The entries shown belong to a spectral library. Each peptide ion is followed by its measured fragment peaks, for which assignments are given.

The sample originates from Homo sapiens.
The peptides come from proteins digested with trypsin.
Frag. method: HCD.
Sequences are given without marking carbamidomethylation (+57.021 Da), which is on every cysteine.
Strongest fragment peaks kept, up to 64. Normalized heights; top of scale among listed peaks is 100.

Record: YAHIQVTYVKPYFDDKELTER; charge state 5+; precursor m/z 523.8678
101.0710 8 immonium Q
102.0550 8 immonium E
110.0713 18 immonium H
119.0490 10
120.0806 17 immonium F
129.1019 89
136.0753 100 immonium Y
175.1179 15 y1
187.1433 7
201.1222 6 internal VT
207.1117 6 a2
209.1032 13 internal AH
228.1704 10 internal VK
233.1277 13 internal PY-CO
235.1433 17
237.1222 34 internal TY-CO
251.6407 11
261.1226 9 internal PY
265.1172 14 internal TY
293.1581 8
307.1562 14 b5^2
334.1803 10
372.1655 31 b3
405.2084 18 y3
407.2152 6 b7^2
445.7309 25 y7^2
485.2505 14 b4
501.2663 6 y4-NH3
502.2747 6
503.2451 7 y8^2
514.2616 7 y12^3
518.2906 35 y4
551.7918 12
576.7797 9 y9^2
594.8103 8
596.2946 9
601.6382 23 y14^3
601.9691 28 y14^3 13C
613.3074 44 b5
614.0677 14
622.3242 8
629.6489 6
630.3171 6
635.3164 29 y15^3
644.3768 8
647.3335 30 y5
658.3101 8 y10^2
668.6700 7
695.3517 10 b6-NH3
695.8490 11
697.8282 6 y11-H2O^2
698.3270 7 y11-NH3^2
706.8353 81 y11^2
712.3731 13 b6
729.8979 7
762.3774 6 y12-NH3^2
770.8810 22 y12^2
771.3835 26 b19^3
775.4257 7 y6
820.4160 12 y13^2
1005.4760 8 y8
1152.5365 8 y9
1412.6580 6 y11
1413.6364 7
Confidence in the match: very high

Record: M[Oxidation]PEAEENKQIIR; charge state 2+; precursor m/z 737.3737
125.0719 4
129.1029 6
152.0721 5
153.1032 8
158.0932 6 y1-NH3
159.0578 3
175.1202 62 y1
181.0985 46 b2-CH4SO
183.0780 4
199.1091 9 internal PE-CO
203.2841 4
218.1571 4
227.1047 25 internal PE
245.0963 12 b2
288.2045 39 y2
292.1313 36
292.1594 4
294.9540 5
298.1427 10 internal PEA
310.1419 33 b3-CH4SO
356.1297 12 b3-H2O
374.1417 10 b3
381.1788 7 b4-CH4SO
401.2915 36 y3
441.6047 5
470.2124 6
512.3226 8 y4-NH3
529.3499 63 y4
546.4849 5
609.3077 63
657.4431 8 y5
658.4362 8
705.3788 9 precursor-CH4SO^2
771.4915 39 y6
900.5323 38 y7
1029.5729 54 y8
1100.6124 100 y9
1229.6613 22 y10
1437.5713 7
Confidence in the match: very high

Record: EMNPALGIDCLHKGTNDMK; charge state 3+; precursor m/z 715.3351
102.0551 23 a1
104.0528 13 immonium M
120.0807 11
129.1021 79 y1-H2O
130.0861 14 y1-NH3
136.0753 48
141.1018 22 internal PA-CO
143.1175 10 internal LG-CO
147.1124 27 y1
159.0914 15
167.0810 54
169.0967 41 internal PA
171.1122 11 internal LG
173.1279 22
175.1185 18
185.0916 48
200.1388 11
201.1229 23
212.1022 28 internal NP
215.0840 24
226.1543 10
233.0948 73 a2
243.0791 43 b2-H2O
246.0899 11 internal MN
260.1392 10
261.0896 47 b2
278.1525 78 y2
282.1802 14 internal PAL
283.1393 20 internal NPA
288.1328 10
339.2015 17 internal PALG
341.1603 11
357.1216 59 b3-H2O
364.1849 22
372.1867 15
375.1325 22 b3
404.2236 9
426.1788 13
454.1747 30 b4-H2O
525.2116 17 b5-H2O
590.6256 19 y16^3
602.2823 12 y10^2
659.7946 14 y11^2
665.2898 32 y6
744.8482 94 y13^2
787.4402 13
793.3843 25 y7
801.3900 51 y14^2
820.4297 41
836.9078 33 y15^2
876.9308 11
885.4341 100 y16^2
888.4916 14
907.4616 15
930.4449 15 y8
940.5196 11
942.4536 19 y17^2
994.4919 22
1003.5151 18
1060.6019 13
1065.5308 12
1074.5543 13
1145.5874 33
1318.5847 11 y11
Confidence in the match: very high

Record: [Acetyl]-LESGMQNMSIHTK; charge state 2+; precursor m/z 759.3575
102.0548 4 immonium E
104.0532 7 immonium M
110.0712 10 immonium H
120.0807 7
128.1068 100 a1
129.1022 6 y1-H2O
130.0859 4 y1-NH3
147.1127 7 y1
171.1471 4
175.1192 6
201.1214 4 internal SI
211.1431 12
215.1382 6
219.1487 5
229.1546 4
239.1124 8 internal HT
239.1387 14
243.1103 4 internal QN
243.1339 5
248.1601 18 y2
257.1492 50 a2
260.1046 4 internal MQ
267.1339 21 b2-H2O
285.1443 40 b2
367.2093 8 y3-H2O
372.1776 12 b3
385.2195 37 y3
404.1625 3 internal SGMQ
411.1869 21 b4-H2O
429.1971 26 b4
471.2260 5 y8-NH3^2
498.3056 11 y4
532.2487 3
551.4171 3
585.3348 22 y5
617.2931 12 y11^2
617.7814 3
649.2440 4
688.2905 4 b6
716.3739 15 y6
740.4005 3
741.3414 8
750.3594 9 precursor-H2O^2
782.4968 3
784.3220 4 b7-H2O
802.3473 6 b7
812.4173 5 y7-H2O
830.4171 34 y7
933.3719 6 b8
940.4755 5 y8-H2O
941.4509 16 y8-NH3
958.4783 35 y8
986.4068 4
1000.4747 3
1087.4318 5
1089.5210 10 y9
1129.5071 5 y10-NH3
1146.5350 35 y10
1215.5742 7 y11-H2O
1216.5388 10 y11-NH3
1233.5677 93 y11
1344.6021 7 y12-H2O
1345.5770 4 y12-NH3
1362.6128 21 y12
Confidence in the match: very high

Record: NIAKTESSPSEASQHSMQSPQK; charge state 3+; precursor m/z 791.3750
101.0710 3 immonium Q
110.0712 9 immonium H
129.1020 37 y1-H2O
130.0860 5 y1-NH3
147.1124 11 y1
155.1174 4
183.1123 6
200.1388 100 a2
226.1180 7 internal PQ
228.1336 55 b2
231.0968 3 internal TE
258.1440 2 y2-NH3
275.1707 3 y2
282.1442 3 b3-NH3
299.1703 28 b3
303.1760 4
372.2230 24 y3
427.2642 4 b4
459.2549 14 y4
471.7259 12 y8^2
528.3128 7 b5
572.7758 3 b11^2
579.2704 5 y10^2
587.3139 4 y5
614.7888 7 y11^2
657.3557 5 b6
679.8121 2
691.9867 8 y19^3
709.6606 5
715.6658 14 y20^3
718.3495 5 y6
744.3862 3 b7
753.3615 3 y21^3
756.6888 3
762.3528 2 y14-H2O^2
770.3681 2
771.3530 19 y14^2
779.6932 5
784.3680 4 b15^2
785.3710 8 precursor-H2O^3
785.7005 23 precursor-NH3^3
805.3835 19 y7
814.8663 8 y15^2
827.8824 2 b16^2
828.3876 3 b16^2 13C
831.4171 3 b8
858.3840 17 y16^2
913.9037 4 y17-H2O^2
917.4173 2
922.9042 14 y17^2
942.4431 16 y8
957.4332 4 b18^2
964.4252 6 y18-H2O^2
973.4283 47 y18^2
991.9446 5 b19-H2O^2
1000.9465 7 b19^2
1028.9764 3
1037.4749 22 y19^2
1064.4868 5 y20-NH3^2
1072.9941 23 y20^2
1113.5043 3 b21^2
1157.5344 7 y10
1228.5753 4 y11
1541.6848 2 y14
Confidence in the match: very high

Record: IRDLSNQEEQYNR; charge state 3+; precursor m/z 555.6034
101.0710 30 immonium Q
102.0550 37 immonium E
110.0712 26
129.1021 58
132.0765 10
136.0753 60 immonium Y
137.1160 12
175.1180 23 y1
185.1265 13
187.1434 13
199.1803 21
200.1021 17
202.0814 11 internal SN
209.0914 11
213.0860 10
226.1174 23
240.0967 15 internal QE-H2O
241.0808 19
244.1277 13
250.1175 53 internal YN-CO
258.1070 15 internal QE
272.1338 15 y2-NH3
278.1120 11 internal YN
289.1614 30 y2
341.1857 13 b6-H2O^2
350.1924 16 b6^2
358.7051 19
364.1629 10
385.2183 22 b3
396.2101 35
399.2286 11
414.2179 22 b7^2
452.2233 71 y3
470.2221 12 b8-NH3^2
474.7092 14 y7-H2O^2
498.3035 39 b4
557.3376 22 a5
563.2540 22 y4-NH3
564.2708 13
567.3276 22 b5-H2O
580.2811 73 y4
585.3342 47 b5
651.3033 10
679.3038 17
691.3123 28 y5-H2O
696.3737 22
699.3745 75 b6
709.3234 100 y5
751.3064 18
753.3896 12
797.4431 12
799.4344 12 a7
810.4105 11 b7-NH3
820.3506 18 y6-H2O
827.4317 33 b7
834.3819 32
837.4908 13
838.3654 62 y6
865.3832 27
882.4385 19
928.4785 10 a8
939.4523 11 b8-NH3
956.4663 13 b8
1085.5046 11 b9
Confidence in the match: very high